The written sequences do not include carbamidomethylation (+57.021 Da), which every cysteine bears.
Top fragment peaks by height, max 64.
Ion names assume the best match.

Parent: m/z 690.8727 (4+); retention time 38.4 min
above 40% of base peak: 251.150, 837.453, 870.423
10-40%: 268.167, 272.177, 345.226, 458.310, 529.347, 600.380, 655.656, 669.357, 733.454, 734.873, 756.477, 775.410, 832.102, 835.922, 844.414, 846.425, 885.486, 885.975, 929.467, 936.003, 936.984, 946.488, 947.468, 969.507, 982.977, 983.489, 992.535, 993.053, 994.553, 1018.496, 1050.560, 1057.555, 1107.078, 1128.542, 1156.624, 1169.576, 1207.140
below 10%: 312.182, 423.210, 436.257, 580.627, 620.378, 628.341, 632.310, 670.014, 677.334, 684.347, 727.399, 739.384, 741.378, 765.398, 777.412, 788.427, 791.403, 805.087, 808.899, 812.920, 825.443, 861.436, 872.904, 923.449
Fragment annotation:
251.150	b2
620.378	y6
733.454	y7
805.087	y22(3+)
837.453	y23(3+)
885.486	y16(2+)
936.003	y17(2+)
936.984	b17-H2O(2+)
992.535	y18(2+)
1107.078	y20(2+)
1156.624	y21(2+)
1207.140	y22(2+)
Proposed peptide: HIPTVNDITTEDRELVGHLFIAAAK
ID confidence: 90%
Mods: none
Chemical formula: C123H198N34O38
Monoisotopic mass: 2759.4606 Da
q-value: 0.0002
From protein: HIT domain protein (MXAN_6566, Q1CY35)
Order not fixed by the main ion series: H1-I2, N6-D7, T10-H18, F20-K25

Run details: Sample from Myxococcus xanthus. Sample conditions: material: cells; treatment: biotin 100 µM and cephalexin 35 µg/ml; time: 4 h; medium: 1% CTT liquid medium; extract: streptavidin enrichment of biotinylated proteins, on-bead tryptic digest. The proteins had been digested by trypsin. Mass spectrometer Orbitrap Exploris 480, fragmentation HCD.